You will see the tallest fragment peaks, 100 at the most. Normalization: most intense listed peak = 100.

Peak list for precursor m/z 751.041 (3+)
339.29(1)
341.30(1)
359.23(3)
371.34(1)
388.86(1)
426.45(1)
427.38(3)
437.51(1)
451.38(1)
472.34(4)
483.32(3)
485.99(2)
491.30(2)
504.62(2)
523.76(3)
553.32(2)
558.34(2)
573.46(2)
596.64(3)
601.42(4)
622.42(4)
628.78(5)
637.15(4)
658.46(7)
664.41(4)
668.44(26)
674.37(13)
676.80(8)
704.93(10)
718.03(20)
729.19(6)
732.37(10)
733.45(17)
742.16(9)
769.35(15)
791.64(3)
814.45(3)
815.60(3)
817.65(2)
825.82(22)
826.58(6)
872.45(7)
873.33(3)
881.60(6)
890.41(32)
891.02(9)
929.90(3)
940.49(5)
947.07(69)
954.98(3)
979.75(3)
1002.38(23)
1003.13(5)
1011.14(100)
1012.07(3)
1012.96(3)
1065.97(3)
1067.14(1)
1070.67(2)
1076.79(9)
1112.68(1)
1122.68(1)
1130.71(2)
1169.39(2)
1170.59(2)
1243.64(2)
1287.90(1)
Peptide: VMQLEIEESALK[Label:13C(6)15N(2)]NESDNASK[Label:13C(6)15N(2)] 99%
Modified residues: a heavy SILAC label on K12 and a heavy SILAC label on K20 | Formula: C80[13C]12H155N21[15N]4O37S | Calculated mass: 2250.1020 Da | Share of listed intensity explained: 68% | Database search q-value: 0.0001 | Source protein: Chaperone protein ClpB (clpB, Q99VB5) | Residues: 418-437 | Organism: Staphylococcus aureus | Observed mass: 2250.101 Da | Order not shown by the fragments: E8-L11, N13-K20
Peak identities: 359.23 = b3, 472.34 = b4, 601.42 = b5, 622.42 = b11(2+), 668.44 = y18-H2O(3+), 674.37 = y18(3+), 704.93 = y13(2+), 718.03 = y19(3+), 769.35 = y14(2+), 825.82 = y15(2+), 872.45 = y8, 873.33 = y8 13C, 890.41 = y16(2+), 947.07 = y17(2+), 1002.38 = y18-H2O(2+) or y18-NH3(2+), 1011.14 = y18(2+), 1076.79 = y19(2+), 1243.64 = b11

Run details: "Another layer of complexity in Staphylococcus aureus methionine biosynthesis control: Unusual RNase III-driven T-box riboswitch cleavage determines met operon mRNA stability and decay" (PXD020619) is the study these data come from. Organism: Staphylococcus aureus subsp. aureus str. Newman. Experimental condition: strain: Newman; material: cells; medium: chemically defined medium without methionine; treatment: methionine addition after methionine deprivation; dose: 10 mM methionine. Digestion of the proteins employed trypsin. Fragment tolerance: 0.5 m/z.